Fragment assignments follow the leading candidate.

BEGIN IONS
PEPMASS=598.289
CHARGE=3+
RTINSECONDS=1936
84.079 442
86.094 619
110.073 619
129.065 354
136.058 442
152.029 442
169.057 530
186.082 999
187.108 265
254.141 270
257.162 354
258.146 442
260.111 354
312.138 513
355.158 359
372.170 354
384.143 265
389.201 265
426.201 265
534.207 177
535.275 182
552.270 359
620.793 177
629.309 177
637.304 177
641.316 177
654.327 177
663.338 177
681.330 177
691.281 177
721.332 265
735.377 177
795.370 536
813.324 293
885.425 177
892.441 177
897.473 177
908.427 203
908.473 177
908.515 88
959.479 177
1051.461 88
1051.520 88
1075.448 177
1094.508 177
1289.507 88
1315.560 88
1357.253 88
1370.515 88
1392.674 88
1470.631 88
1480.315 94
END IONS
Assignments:
84.079,K-NH3 immonium
86.094,L/I immonium
169.057,b2-NH3
186.082,b2
257.162,y2-H2O
258.146,y2-NH3
384.143,b5-NH3
389.201,y3
552.270,y4
681.330,y5
795.370,y6
885.425,b10
908.427,y7
1094.508,y9
1392.674,y12
Potential peptides: {"GQAGSGQIDALNEYNQK": 0.99}
Modifications: none
Formula: C74H117N23O29
Monoisotopic mass: 1791.8388 Da
Intensity explained: 41%
Bonds covered: 8 of 16
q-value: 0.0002
Neutral mass: 1791.845 Da
Order not shown by the fragments: G1-Q2, A3-S5, G6-I8, D9-A10, N15-K17

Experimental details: Phosphoproteomic-style LC-MS/MS runs of what is probably Klebsiella pneumoniae, with peptides enriched by hydroxy acid-modified metal oxide chromatography (HAMMOC). Runs include enriched samples, a precipitate fraction and a magA-labelled sample set, each in duplicate. Digested with trypsin.